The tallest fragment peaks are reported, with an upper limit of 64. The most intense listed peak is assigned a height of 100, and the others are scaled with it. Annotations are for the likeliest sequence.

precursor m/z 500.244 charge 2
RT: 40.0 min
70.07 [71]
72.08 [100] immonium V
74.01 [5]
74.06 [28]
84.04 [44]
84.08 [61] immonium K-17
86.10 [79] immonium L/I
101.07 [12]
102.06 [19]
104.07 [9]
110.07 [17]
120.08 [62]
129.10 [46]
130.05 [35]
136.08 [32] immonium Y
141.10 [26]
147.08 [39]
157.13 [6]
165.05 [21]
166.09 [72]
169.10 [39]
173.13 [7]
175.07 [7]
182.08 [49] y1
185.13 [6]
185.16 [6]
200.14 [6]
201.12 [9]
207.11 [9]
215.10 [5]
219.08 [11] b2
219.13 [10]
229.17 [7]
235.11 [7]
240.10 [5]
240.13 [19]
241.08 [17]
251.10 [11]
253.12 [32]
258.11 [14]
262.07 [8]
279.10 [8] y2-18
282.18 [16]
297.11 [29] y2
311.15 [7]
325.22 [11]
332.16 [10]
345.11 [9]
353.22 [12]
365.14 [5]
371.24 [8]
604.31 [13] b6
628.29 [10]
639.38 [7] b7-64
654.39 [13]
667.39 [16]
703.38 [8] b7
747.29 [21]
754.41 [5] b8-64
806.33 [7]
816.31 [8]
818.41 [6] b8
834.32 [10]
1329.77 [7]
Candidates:
1. M(ox)AKGSLVDY | very strong, 98%
Theoretical neutral mass: 998.4743 Da; Backbone bonds with an ion: 4 of 8; Source protein: Tyrosine-protein kinase CSK (CSK, P41240); Protein positions: 269-277; Species: Homo sapiens

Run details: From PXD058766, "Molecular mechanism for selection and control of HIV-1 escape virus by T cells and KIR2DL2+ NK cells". Species listed for the study: Homo sapiens and Human immunodeficiency virus 1. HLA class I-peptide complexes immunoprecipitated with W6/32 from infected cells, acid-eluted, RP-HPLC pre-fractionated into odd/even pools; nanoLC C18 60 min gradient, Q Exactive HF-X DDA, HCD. Sample conditions: strain: CD4.221-C*12:02; material: B lymphoblastoid cells; treatment: HIV-1 NL4-3 PolV472A infection; genotype: virus Pol V472A mutant; time: 3 days post infection; extract: HLA class I peptides (W6/32 immunoprecipitation); fraction: odd fraction pool. Digestion protocol: none (no protease).